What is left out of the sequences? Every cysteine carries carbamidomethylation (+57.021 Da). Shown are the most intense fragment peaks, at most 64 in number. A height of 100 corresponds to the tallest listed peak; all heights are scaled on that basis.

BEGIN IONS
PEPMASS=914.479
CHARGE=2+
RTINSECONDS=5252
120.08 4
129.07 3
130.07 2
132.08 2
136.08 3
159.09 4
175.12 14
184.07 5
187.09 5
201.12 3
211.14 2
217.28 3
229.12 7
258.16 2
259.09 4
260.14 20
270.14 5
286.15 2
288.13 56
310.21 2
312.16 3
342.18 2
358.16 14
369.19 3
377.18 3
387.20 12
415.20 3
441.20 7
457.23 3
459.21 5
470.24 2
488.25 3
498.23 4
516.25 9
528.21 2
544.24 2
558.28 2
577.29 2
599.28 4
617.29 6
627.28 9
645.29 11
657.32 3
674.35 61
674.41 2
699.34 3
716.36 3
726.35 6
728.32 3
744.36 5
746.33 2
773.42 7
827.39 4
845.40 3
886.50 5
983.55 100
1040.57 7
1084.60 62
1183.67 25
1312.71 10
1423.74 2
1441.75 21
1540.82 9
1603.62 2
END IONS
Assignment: TWVEEVTPLVPSLSDR
Reliability: near certain
Chemical formula: C82H130N20O27
Monoisotopic mass: 1826.9414 Da
Explained intensity: 88%
Bond coverage: 12 of 15
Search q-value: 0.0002
Taxon: Phaffia rhodozyma
Measured neutral mass: 1826.943 Da
Fragment annotation: 159.09 Imm-W, 175.12 y1, 201.12 VT internal, 211.14 PL internal, 229.12 VE internal, 258.16 WV-CO internal, 259.09 EE internal, 260.14 a2, 286.15 WV internal, 288.13 b2, 310.21 PLV internal, 358.16 VEE internal, 369.19 b3-H2O, 377.18 y3, 387.20 b3, 415.20 WVE internal, 457.23 VEEV internal, 459.21 EEVT internal, 488.25 a4, 498.23 b4-H2O, 516.25 b4, 544.24 WVEE internal, 577.29 y5, 617.29 a5, 627.28 b5-H2O, 645.29 b5, 657.32 y6-NH3, 674.35 y6, 716.36 a6, 726.35 b6-H2O, 744.36 b6, 773.42 y7, 827.39 b7-H2O, 845.40 b7, 886.50 y8, 983.55 y9, 1084.60 y10, 1183.67 y11, 1312.71 y12, 1423.74 y13-H2O, 1441.75 y13, 1540.82 y14

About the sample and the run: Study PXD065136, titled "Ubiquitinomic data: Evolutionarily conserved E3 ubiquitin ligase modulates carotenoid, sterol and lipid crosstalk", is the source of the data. Organism: Phaffia rhodozyma. The sample: strain: CBS 6938; genotype: wild type; material: cells; time: 12 h culture; extract: K-ε-GG ubiquitin remnant peptide enrichment. Cleavage enzyme: trypsin. Instrument used: Q Exactive HF-X. Fragmentation used: HCD.